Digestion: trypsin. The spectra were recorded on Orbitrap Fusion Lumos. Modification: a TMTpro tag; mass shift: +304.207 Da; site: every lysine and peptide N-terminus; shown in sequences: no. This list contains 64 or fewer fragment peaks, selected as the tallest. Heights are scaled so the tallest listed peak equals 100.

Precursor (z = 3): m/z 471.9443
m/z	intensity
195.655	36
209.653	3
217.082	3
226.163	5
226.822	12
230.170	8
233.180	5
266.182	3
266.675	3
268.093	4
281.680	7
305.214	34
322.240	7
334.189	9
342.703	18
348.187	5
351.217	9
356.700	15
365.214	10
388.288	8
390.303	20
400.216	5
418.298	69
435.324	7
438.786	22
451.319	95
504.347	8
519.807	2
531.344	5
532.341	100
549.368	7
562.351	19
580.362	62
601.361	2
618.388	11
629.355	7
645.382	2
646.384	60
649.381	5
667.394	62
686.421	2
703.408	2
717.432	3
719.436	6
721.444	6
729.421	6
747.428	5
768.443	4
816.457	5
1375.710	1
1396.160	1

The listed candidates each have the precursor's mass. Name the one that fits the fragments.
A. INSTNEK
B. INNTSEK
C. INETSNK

B fits best.

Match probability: 0.99
Annotation:
internal SE: 217.082
y1 2+: 226.163
y2-H2O 2+: 281.680
tag ion: 305.214
a1: 390.303
b1: 418.298
y1: 451.319
a2: 504.347
b2: 532.341
y2-H2O: 562.351
y2: 580.362
a3: 618.388
b3-NH3: 629.355
b3: 646.384
y3-H2O: 649.381
y3: 667.394
a4: 719.436
b4-H2O: 729.421
b4: 747.428
y4: 768.443
b5-H2O: 816.457